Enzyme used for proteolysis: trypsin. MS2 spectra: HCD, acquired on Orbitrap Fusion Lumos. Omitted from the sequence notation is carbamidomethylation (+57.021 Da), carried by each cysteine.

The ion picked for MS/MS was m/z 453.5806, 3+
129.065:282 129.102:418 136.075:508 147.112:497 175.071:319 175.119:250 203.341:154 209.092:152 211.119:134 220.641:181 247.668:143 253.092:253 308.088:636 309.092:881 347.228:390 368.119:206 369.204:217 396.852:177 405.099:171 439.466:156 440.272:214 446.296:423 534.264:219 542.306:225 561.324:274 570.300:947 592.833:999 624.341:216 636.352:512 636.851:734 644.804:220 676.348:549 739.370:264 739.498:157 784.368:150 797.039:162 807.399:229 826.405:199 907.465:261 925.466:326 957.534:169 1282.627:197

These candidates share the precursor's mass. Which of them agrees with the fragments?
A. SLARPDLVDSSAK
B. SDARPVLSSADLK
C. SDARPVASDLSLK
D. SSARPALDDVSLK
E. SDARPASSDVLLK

Answer D: SSARPALDDVSLK. How many b and y ions does each candidate match? 2 for A, 2 for B, 3 for C, 10 for D and 2 for E.

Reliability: firm
Fragment annotation:
y1-H2O 129.10
y1 147.11
b2 175.07
y3 347.23
y4 446.30
a6 542.31
y5 561.32
b6 570.30
y11^2 592.83
y12^2 636.35
y12^2 M+1 636.85
y6 676.35
y9 957.53